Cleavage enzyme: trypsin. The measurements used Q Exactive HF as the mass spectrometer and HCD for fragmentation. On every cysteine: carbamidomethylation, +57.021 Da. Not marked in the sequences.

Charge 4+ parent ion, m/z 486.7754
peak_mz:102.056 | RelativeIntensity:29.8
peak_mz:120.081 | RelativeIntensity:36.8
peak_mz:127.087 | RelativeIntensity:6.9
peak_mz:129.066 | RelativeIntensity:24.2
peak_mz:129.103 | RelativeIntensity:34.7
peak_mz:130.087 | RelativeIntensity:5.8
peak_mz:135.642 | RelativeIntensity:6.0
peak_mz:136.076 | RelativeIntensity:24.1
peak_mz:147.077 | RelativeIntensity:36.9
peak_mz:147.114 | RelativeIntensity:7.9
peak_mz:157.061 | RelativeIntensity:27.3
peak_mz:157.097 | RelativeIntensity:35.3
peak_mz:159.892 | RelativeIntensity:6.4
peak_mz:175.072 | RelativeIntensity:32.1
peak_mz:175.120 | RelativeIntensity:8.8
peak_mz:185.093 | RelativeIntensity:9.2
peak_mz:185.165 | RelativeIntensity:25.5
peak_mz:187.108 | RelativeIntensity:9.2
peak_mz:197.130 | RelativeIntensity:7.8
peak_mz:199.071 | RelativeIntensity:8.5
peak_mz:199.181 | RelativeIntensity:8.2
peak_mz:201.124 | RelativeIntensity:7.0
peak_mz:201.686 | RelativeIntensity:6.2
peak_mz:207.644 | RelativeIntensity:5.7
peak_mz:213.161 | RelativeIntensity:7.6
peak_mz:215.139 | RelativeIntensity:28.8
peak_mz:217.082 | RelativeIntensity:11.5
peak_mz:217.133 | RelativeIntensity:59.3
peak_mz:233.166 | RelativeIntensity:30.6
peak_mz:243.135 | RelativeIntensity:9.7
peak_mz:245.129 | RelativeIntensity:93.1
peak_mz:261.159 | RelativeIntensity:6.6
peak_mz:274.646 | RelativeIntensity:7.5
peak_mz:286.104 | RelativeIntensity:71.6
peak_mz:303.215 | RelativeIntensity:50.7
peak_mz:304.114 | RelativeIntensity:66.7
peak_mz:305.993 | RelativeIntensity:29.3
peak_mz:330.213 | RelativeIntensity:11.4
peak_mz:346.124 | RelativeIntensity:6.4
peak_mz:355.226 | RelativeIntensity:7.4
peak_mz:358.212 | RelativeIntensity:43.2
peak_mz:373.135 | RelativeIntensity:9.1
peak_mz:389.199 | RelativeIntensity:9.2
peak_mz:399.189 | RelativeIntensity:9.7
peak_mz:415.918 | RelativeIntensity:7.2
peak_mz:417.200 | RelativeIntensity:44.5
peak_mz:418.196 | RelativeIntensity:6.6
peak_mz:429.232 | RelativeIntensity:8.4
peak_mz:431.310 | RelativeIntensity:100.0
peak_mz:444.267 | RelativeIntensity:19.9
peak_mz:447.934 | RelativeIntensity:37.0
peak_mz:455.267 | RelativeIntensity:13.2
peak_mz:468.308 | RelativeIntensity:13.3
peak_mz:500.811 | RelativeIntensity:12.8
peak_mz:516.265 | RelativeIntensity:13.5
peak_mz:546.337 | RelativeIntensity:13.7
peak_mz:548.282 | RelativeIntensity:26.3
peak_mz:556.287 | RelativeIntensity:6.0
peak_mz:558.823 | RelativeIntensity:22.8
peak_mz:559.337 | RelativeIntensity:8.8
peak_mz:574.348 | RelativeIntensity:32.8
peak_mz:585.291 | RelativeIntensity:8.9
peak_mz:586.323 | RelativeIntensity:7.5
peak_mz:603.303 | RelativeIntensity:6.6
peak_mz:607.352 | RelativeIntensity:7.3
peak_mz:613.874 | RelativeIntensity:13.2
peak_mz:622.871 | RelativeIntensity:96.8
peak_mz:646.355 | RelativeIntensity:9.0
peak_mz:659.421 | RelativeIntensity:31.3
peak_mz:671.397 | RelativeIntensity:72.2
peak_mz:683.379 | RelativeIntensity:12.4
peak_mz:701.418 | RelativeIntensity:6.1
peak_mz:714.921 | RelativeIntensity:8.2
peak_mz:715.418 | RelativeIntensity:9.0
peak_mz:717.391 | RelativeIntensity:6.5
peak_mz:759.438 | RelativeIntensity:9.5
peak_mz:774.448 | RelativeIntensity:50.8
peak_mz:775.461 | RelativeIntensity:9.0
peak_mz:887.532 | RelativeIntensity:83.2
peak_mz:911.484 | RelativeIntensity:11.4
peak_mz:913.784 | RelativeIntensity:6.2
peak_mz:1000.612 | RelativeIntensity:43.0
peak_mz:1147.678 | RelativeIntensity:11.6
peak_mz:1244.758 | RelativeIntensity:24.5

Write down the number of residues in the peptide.
17 residues in total.

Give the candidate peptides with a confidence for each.
SSEIVSPPFILDIDKRK
P(correct): 0.99

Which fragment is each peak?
{"147.114": "y1", "303.215": "y2", "431.310": "y3", "546.337": "y4", "659.421": "y5", "330.213": "y5++", "774.448": "y6", "887.532": "y7", "444.267": "y7++", "1000.612": "y8", "500.811": "y8++", "1147.678": "y9", "574.348": "y9++", "1244.758": "y10", "622.871": "y10++", "671.397": "y11++", "447.934": "y11+++", "714.921": "y12++", "175.072": "b2", "304.114": "b3", "417.200": "b4", "516.265": "b5", "603.303": "b6", "129.103": "y1-H2O", "130.087": "y1-NH3", "207.644": "y3-NH3++", "613.874": "y10-H2O++", "157.061": "b2-H2O", "286.104": "b3-H2O", "399.189": "b4-H2O", "585.291": "b6-H2O", "147.077": "a2", "157.097": "internal SP-CO", "185.093": "internal SP", "185.165": "internal IV-CO", "187.108": "internal VS", "199.071": "internal SE-H2O", "213.161": "internal IV", "215.139": "internal EI-CO", "217.082": "internal SE", "217.133": "internal PF-CO", "233.166": "internal FI-CO", "243.135": "internal EI", "245.129": "internal PF", "261.159": "internal FI", "358.212": "internal PFI", "429.232": "internal SEIV", "455.267": "internal PPFI", "586.323": "internal PFILD", "683.379": "internal PPFILD", "102.056": "Imm-E", "120.081": "Imm-F", "715.418": "y12++ M+1"}

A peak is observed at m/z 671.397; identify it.
Ion: y11++. m/z: 671.397. Corresponds to the last 11 residues (PPFILDIDKRK), charge 2+.